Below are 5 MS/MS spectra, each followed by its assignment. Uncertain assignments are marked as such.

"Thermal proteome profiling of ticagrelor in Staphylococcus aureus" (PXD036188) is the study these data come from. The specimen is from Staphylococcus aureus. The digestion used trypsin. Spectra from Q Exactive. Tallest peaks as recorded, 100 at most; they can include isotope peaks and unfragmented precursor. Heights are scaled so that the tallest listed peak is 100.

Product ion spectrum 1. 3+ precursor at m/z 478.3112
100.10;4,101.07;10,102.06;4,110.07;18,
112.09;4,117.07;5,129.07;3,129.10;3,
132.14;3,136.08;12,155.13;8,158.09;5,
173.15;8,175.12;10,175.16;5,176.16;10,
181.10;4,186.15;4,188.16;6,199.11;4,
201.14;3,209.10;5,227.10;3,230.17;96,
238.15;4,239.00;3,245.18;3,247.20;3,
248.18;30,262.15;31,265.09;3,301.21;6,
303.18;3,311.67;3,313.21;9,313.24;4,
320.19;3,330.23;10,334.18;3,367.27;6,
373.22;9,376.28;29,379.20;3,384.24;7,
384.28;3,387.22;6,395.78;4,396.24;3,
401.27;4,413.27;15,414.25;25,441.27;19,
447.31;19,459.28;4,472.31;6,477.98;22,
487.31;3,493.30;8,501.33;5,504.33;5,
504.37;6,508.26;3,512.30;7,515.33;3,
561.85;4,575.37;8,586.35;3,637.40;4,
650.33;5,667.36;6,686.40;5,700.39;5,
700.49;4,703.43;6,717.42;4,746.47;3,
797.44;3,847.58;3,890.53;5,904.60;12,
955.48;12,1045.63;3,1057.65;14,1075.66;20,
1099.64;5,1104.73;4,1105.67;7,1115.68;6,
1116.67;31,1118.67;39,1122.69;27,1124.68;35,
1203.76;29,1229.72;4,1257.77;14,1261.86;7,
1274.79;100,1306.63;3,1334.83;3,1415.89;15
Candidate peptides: {"GNK[TMT6plex]GNK[TMT6plex]K[TMT6plex]": "70%"}
Fragment matches: 376.28 -> y(1)+ | 367.27 -> y(2)++ | 847.58 -> y(3)+ | 904.60 -> y(4)+ | 1261.86 -> y(5)+ | 586.35 -> b(4)+ | 700.39 -> b(5)+ | 1057.65 -> b(6)+ | 512.30 -> b(3)-NH3+ | 501.33 -> a(3)+ | 472.31 -> parent-H2O+++ | 230.17 -> whole tag

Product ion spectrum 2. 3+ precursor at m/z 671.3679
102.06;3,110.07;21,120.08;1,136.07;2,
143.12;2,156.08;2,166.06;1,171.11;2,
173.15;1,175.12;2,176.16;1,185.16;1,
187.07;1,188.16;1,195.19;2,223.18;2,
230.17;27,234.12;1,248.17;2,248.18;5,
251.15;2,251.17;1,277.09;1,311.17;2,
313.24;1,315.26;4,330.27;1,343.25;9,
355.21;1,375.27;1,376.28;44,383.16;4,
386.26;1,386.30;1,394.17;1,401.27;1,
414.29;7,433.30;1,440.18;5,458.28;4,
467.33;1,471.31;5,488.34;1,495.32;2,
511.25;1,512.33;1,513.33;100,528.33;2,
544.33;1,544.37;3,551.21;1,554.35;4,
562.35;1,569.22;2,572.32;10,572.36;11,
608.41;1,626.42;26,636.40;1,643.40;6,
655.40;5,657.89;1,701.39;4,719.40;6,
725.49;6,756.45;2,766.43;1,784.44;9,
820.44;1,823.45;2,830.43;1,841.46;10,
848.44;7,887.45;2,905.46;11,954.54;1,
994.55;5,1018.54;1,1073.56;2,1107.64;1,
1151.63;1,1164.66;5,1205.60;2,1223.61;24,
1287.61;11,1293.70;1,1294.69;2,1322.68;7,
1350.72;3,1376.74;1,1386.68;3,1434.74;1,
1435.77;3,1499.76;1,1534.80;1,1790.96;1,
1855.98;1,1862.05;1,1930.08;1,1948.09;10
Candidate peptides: {"[TMT6plex]-LAGTM[Oxidation]EGLN[Ammonia-loss]GDVIHK[TMT6plex]": "70%"}
Fragment matches: 376.28 -> y(1)+ | 513.33 -> y(2)+ | 626.42 -> y(3)+ | 725.49 -> y(4)+ | 994.55 -> y(7)+ | 1107.64 -> y(8)+ | 1164.66 -> y(9)+ | 1293.70 -> y(10)+ | 343.25 -> b(1)+ | 414.29 -> b(2)+ | 471.31 -> b(3)+ | 572.36 -> b(4)+ | 719.40 -> b(5)+ | 848.44 -> b(6)+ | 905.46 -> b(7)+ | 1018.54 -> b(8)+ | 1287.61 -> b(11)+ | 1386.68 -> b(12)+ | 1499.76 -> b(13)+ | 495.32 -> y(2)-H2O+ | 608.41 -> y(3)-H2O+ | 1376.74 -> y(11)-CH4SO+ | 1534.80 -> y(13)-CH4SO+ | 554.35 -> b(4)-H2O+ | 655.40 -> b(5)-CH4SO+ | 701.39 -> b(5)-H2O+ | 784.44 -> b(6)-CH4SO+ | 830.43 -> b(6)-H2O+ | 841.46 -> b(7)-CH4SO+ | 887.45 -> b(7)-H2O+ | 954.54 -> b(8)-CH4SO+ | 1223.61 -> b(11)-CH4SO+ | 1322.68 -> b(12)-CH4SO+ | 1435.77 -> b(13)-CH4SO+ | 315.26 -> a(1)+ | 386.30 -> a(2)+ | 544.37 -> a(4)+ | 820.44 -> a(6)+ | 143.12 -> int GL-CO | 171.11 -> int GL | 187.07 -> int EG | 251.15 -> int IH | 277.09 -> int M[Oxidation]E | 383.16 -> int LN[Ammonia-loss]GD | 102.06 -> imm E | 110.07 -> imm H | 230.17 -> whole tag

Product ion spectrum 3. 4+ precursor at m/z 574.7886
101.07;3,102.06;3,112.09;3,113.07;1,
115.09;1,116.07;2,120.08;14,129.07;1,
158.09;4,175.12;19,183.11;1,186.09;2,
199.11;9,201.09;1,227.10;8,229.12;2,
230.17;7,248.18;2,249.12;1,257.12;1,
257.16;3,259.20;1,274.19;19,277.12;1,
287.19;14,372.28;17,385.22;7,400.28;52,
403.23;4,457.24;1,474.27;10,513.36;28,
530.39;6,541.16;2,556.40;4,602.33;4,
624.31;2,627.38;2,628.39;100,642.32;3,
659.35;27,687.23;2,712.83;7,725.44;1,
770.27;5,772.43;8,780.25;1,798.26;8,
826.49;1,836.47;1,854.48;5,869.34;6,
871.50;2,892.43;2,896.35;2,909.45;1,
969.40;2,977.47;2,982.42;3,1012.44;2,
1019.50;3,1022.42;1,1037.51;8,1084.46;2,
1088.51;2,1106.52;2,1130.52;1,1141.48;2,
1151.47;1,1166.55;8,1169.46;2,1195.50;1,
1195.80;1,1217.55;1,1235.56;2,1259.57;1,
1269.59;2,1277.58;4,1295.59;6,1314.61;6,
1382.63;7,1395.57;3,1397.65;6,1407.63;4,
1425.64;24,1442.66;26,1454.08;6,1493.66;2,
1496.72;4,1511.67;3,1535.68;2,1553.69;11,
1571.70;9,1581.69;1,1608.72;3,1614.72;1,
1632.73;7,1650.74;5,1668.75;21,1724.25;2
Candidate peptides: {"[TMT6plex]-GLLDPEFEEQVIGQAEVR with a calcium ion in place of two protons (+37.947 Da); the site is not settled": "90%"}
From protein: Translation initiation factor IF-2 (infB, P65133)
Fragment matches: 175.12 -> y(1)+ | 274.19 -> y(2)+ | 403.23 -> y(3)+ | 474.27 -> y(4)+ | 602.33 -> y(5)+ | 659.35 -> y(6)+ | 772.43 -> y(7)+ | 871.50 -> y(8)+ | 1166.55 -> y(10)+ | 1295.59 -> y(11)+ | 1442.66 -> y(12)+ | 1571.70 -> y(13)+ | 1668.75 -> y(14)+ | 287.19 -> b(1)+ | 400.28 -> b(2)+ | 513.36 -> b(3)+ | 628.39 -> b(4)+ | 725.44 -> b(5)+ | 854.48 -> b(6)+ | 1425.64 -> b(10)+ | 158.09 -> y(1)-NH3+ | 257.16 -> y(2)-NH3+ | 385.22 -> y(3)-H2O+ | 457.24 -> y(4)-NH3+ | 642.32 -> y(6)-NH3+ | 1277.58 -> y(11)-H2O+ | 712.83 -> y(12)-H2O++ | 1553.69 -> y(13)-H2O+ | 1650.74 -> y(14)-H2O+ | 836.47 -> b(6)-H2O+ | 1407.63 -> b(10)-H2O+ | 259.20 -> a(1)+ | 372.28 -> a(2)+ | 826.49 -> a(6)+ | 1397.65 -> a(10)+ | 186.09 -> int GQ | 199.11 -> int PE-CO | 201.09 -> int AE | 227.10 -> int PE | 229.12 -> int LD | 249.12 -> int EF-CO | 257.12 -> int GQA | 277.12 -> int EF | 798.26 -> int PEFEE[Cation:Ca]Q | 101.07 -> imm Q | 102.06 -> imm E | 112.09 -> imm R-NH3 | 120.08 -> imm F | 230.17 -> whole tag

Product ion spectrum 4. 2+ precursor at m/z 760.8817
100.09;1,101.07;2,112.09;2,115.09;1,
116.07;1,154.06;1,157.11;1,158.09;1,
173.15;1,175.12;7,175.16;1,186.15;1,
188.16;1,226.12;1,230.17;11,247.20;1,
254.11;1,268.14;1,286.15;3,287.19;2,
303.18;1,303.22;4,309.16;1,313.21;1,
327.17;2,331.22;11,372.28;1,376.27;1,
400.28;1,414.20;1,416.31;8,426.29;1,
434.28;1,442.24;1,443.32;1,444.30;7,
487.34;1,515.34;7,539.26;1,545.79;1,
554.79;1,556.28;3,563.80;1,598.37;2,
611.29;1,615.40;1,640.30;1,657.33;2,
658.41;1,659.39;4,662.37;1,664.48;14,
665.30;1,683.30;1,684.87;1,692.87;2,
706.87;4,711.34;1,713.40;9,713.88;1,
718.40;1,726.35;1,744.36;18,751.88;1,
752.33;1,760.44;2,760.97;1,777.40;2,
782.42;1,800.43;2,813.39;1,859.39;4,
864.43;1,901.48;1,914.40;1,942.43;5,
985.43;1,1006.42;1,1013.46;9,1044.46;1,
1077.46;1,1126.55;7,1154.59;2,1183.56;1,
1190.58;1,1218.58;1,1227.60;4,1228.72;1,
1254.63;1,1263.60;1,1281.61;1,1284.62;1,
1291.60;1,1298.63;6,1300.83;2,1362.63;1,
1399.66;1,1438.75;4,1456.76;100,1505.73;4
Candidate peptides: {"[TMT6plex]-TIAM[Oxidation]DSTD[Dehydrated]GVQR": "85%"}
Molecular formula: C59[13C]4H106N17[15N]O23S
Share of listed intensity explained: 43%
Bonds covered: 9 of 11
From protein: ATP synthase subunit beta (atpD, P63679)
Fragment matches: 175.12 -> y(1)+ | 303.18 -> y(2)+ | 556.28 -> y(5)+ | 657.33 -> y(6)+ | 744.36 -> y(7)+ | 859.39 -> y(8)+ | 1006.42 -> y(9)+ | 1077.46 -> y(10)+ | 331.22 -> b(1)+ | 444.30 -> b(2)+ | 515.34 -> b(3)+ | 662.37 -> b(4)+ | 777.40 -> b(5)+ | 864.43 -> b(6)+ | 1218.58 -> b(10)+ | 157.11 -> y(1)-H2O+ | 158.09 -> y(1)-NH3+ | 286.15 -> y(2)-NH3+ | 442.24 -> y(4)-NH3+ | 539.26 -> y(5)-NH3+ | 640.30 -> y(6)-NH3+ | 726.35 -> y(7)-H2O+ | 942.43 -> y(9)-CH4SO+ | 1013.46 -> y(10)-CH4SO+ | 1126.55 -> y(11)-CH4SO+ | 426.29 -> b(2)-H2O+ | 598.37 -> b(4)-CH4SO+ | 713.40 -> b(5)-CH4SO+ | 800.43 -> b(6)-CH4SO+ | 901.48 -> b(7)-CH4SO+ | 1154.59 -> b(10)-CH4SO+ | 303.22 -> a(1)+ | 416.31 -> a(2)+ | 487.34 -> a(3)+ | 751.88 -> parent-H2O++ | 254.11 -> int D[Dehydrated]GV | 101.07 -> imm Q | 112.09 -> imm R-NH3 | 230.17 -> whole tag

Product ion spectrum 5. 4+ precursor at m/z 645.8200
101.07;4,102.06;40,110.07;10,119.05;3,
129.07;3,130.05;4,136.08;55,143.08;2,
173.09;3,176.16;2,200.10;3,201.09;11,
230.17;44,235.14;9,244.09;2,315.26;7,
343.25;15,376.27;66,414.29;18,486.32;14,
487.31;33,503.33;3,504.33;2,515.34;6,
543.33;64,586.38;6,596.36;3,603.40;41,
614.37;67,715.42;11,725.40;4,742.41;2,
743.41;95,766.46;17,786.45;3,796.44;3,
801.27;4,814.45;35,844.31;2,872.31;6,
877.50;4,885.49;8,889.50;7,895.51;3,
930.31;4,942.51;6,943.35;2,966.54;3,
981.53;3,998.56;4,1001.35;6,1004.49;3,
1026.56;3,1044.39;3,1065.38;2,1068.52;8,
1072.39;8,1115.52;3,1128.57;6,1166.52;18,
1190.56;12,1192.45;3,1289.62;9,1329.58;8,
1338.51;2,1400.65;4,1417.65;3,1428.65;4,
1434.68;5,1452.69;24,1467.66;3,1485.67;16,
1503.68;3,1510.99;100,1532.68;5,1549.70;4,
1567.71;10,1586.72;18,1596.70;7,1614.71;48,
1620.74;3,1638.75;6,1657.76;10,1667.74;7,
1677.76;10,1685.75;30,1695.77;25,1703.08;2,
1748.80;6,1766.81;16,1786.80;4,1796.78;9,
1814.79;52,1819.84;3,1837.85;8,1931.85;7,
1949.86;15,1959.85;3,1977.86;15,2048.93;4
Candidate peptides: {"[TMT6plex]-IAEAEAAGADYVGEAEYVQK[TMT6plex] and a calcium ion in place of two protons (+37.947 Da), position not fixed by the fragments": "90%"}
From protein: Large ribosomal subunit protein uL1 (rplA, P66091)
Fragment matches: 376.27 -> y(1)+ | 603.40 -> y(3)+ | 766.46 -> y(4)+ | 895.51 -> y(5)+ | 966.54 -> y(6)+ | 1567.71 -> y(11)+ | 1638.75 -> y(12)+ | 1695.77 -> y(13)+ | 1766.81 -> y(14)+ | 1837.85 -> y(15)+ | 343.25 -> b(1)+ | 414.29 -> b(2)+ | 543.33 -> b(3)+ | 614.37 -> b(4)+ | 743.41 -> b(5)+ | 814.45 -> b(6)+ | 885.49 -> b(7)+ | 942.51 -> b(8)+ | 1166.52 -> b(10)+ | 1329.58 -> b(11)+ | 1428.65 -> b(12)+ | 1485.67 -> b(13)+ | 1614.71 -> b(14)+ | 1685.75 -> b(15)+ | 1814.79 -> b(16)+ | 1977.86 -> b(17)+ | 486.32 -> y(2)-H2O+ | 487.31 -> y(2)-NH3+ | 586.38 -> y(3)-NH3+ | 877.50 -> y(5)-H2O+ | 1549.70 -> y(11)-H2O+ | 1620.74 -> y(12)-H2O+ | 1677.76 -> y(13)-H2O+ | 1748.80 -> y(14)-H2O+ | 1819.84 -> y(15)-H2O+ | 1949.86 -> y(16)-NH3+ | 596.36 -> b(4)-H2O+ | 725.40 -> b(5)-H2O+ | 796.44 -> b(6)-H2O+ | 1467.66 -> b(13)-H2O+ | 1596.70 -> b(14)-H2O+ | 1667.74 -> b(15)-H2O+ | 1796.78 -> b(16)-H2O+ | 1959.85 -> b(17)-H2O+ | 315.26 -> a(1)+ | 515.34 -> a(3)+ | 715.42 -> a(5)+ | 786.45 -> a(6)+ | 1400.65 -> a(12)+ | 1586.72 -> a(14)+ | 1657.76 -> a(15)+ | 1786.80 -> a(16)+ | 129.07 -> int AG | 143.08 -> int AA | 173.09 -> int AE-CO | 200.10 -> int AAG | 201.09 -> int AE | 101.07 -> imm Q | 102.06 -> imm E | 136.08 -> imm Y | 230.17 -> whole tag